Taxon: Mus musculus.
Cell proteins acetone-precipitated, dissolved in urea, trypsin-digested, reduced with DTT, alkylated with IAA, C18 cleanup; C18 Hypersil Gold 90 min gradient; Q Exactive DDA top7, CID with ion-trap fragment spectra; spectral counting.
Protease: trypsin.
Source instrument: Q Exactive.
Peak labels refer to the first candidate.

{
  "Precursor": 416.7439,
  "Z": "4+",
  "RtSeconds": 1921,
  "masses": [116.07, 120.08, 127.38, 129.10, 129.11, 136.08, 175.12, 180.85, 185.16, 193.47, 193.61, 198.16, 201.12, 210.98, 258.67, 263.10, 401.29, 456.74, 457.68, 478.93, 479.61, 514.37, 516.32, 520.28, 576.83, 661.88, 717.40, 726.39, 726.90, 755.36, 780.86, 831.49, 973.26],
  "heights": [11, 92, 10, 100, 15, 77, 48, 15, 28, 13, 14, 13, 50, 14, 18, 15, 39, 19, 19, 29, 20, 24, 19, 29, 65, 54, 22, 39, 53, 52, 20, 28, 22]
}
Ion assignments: y1 175.12 | y6 755.36 | y8²⁺ 520.28 | y9²⁺ 576.83 | y11²⁺ 661.88 | y12²⁺ 726.39 | y12-H2O²⁺ 717.40 | a2 185.16
Plausible peptides: {"IVEGILKRPPEEQR": 0.90}
Modifications: none; Chemical formula: C73H126N22O22; Theoretical neutral mass: 1662.9417 Da; Mass error: +2.9 ppm; Observed mass: 1662.946 Da; Residues the ladder does not order: I1-V2, G4-I5, K7-R8, P9-Q13